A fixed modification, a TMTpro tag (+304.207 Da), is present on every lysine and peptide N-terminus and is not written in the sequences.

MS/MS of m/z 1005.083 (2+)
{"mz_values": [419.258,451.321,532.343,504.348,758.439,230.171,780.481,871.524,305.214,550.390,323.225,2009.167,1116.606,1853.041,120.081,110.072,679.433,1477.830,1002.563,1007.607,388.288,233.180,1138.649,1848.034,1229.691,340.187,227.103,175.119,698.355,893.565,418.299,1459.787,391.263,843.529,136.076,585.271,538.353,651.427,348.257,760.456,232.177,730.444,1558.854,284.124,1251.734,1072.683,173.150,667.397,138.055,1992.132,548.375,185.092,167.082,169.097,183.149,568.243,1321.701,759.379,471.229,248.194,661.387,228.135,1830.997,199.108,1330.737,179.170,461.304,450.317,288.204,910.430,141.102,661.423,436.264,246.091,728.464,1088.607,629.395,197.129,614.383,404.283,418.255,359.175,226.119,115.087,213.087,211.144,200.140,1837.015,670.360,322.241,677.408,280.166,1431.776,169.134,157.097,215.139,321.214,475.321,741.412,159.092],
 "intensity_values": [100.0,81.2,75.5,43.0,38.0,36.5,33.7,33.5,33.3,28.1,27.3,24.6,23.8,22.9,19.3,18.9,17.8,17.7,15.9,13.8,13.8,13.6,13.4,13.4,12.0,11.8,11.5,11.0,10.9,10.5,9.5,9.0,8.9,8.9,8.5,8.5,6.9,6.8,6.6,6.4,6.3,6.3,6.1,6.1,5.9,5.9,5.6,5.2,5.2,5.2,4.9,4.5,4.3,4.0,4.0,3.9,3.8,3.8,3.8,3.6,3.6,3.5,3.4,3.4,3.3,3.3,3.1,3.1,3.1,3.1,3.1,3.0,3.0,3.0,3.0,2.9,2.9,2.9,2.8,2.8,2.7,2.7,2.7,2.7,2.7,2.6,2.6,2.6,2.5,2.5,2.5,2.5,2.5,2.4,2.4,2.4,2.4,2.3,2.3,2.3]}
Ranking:
1. NLPEIMNITEVK: firm, 99%
Theoretical neutral mass: 2008.1524 Da
Explained intensity: 67%
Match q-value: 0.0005
From protein: EKC/KEOPS complex subunit TPRKB (TPRKB, Q9Y3C4)
Residues: 135-146
Taxon: Homo sapiens
Precursor neutral mass: 2008.151 Da
Annotated peaks: 183.149 LP-CO internal; 197.129 IT-H2O internal; 199.108 PE-CO internal; 200.140 NI-CO internal; 211.144 LP internal; 215.139 IT internal; 227.103 PE internal; 228.135 NI internal; 246.091 MN internal; 305.214 tag ion; 340.187 LPE internal; 359.175 IMN internal; 391.263 a1; 419.258 b1; 451.321 y1; 471.229 PEIM internal; 504.348 a2; 532.343 b2; 550.390 y2; 585.271 PEIMN internal; 629.395 b3; 661.423 y3-H2O; 679.433 y3; 698.355 PEIMNI internal; 730.444 a4; 741.412 b4-NH3; 758.439 b4; 780.481 y4; 843.529 a5; 871.524 b5; 893.565 y5; 1002.563 b6; 1007.607 y6; 1088.607 a7; 1116.606 b7; 1138.649 y7; 1229.691 b8; 1251.734 y8; 1330.737 b9; 1459.787 b10; 1477.830 y10; 1558.854 b11; 2009.167 parent

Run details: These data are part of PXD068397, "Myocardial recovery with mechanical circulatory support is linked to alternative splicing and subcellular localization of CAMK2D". The sample under study is from Homo sapiens. Proteolysis: trypsin. Note that the instrument was Q Exactive HF-X. These are deconvoluted peaks, so an ion of higher charge, the precursor included, can appear at its 1+ m/z.